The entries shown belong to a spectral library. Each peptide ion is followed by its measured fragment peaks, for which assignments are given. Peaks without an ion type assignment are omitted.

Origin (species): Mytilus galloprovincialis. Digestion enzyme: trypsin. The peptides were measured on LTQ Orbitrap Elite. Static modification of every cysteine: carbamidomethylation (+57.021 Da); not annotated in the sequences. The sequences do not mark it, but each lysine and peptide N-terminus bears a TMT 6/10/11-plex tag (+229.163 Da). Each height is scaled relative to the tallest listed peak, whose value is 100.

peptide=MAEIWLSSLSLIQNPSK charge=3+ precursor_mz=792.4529
159.091 <54> [imm W]
201.124 <11> [int LS]
230.170 <69> [intact tag]
242.150 <7> [int IQ]
376.276 <14> [y1]
463.307 <22> [y2]
560.359 <54> [y3]
561.291 <39> [b3]
674.371 <100> [b4]
785.438 <11> [y5-NH3]
860.453 <72> [b5]
915.541 <8> [y6]
973.535 <26> [b6]
1060.565 <12> [b7]
1129.583 <24> [b8-H2O]
P(correct): 99%